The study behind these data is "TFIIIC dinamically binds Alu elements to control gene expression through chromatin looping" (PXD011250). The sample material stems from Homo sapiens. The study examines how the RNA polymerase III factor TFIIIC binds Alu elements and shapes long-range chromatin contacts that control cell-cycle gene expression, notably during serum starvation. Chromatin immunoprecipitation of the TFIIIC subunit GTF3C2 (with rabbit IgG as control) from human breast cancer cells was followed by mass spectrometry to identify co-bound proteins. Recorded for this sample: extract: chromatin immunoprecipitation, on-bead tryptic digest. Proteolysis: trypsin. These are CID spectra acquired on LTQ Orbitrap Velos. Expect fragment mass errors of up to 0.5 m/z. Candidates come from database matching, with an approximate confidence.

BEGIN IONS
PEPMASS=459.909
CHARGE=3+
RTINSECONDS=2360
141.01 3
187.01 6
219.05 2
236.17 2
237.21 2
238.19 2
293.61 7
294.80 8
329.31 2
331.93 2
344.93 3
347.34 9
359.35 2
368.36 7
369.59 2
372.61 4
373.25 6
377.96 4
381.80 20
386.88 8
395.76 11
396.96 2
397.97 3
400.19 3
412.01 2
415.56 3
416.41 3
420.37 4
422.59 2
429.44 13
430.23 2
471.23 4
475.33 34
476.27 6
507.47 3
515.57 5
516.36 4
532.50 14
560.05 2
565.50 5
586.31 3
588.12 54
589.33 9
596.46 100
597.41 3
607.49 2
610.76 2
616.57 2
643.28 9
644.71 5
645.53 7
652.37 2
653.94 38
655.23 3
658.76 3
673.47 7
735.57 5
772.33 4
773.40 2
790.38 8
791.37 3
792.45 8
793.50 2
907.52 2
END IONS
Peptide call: YSTFSGFLVFPL
Conf.: 0.50
Assigned peaks: b7-H2O++ (386.88), b7++ (395.76), y4 (475.33), y4 M+1 (476.27), b5 (586.31), b6 (643.28), y6 (735.57), b7-H2O (772.33), b7-H2O M+1 (773.40), b7 (790.38), b7 M+1 (791.37), y7 (792.45), y7 M+1 (793.50)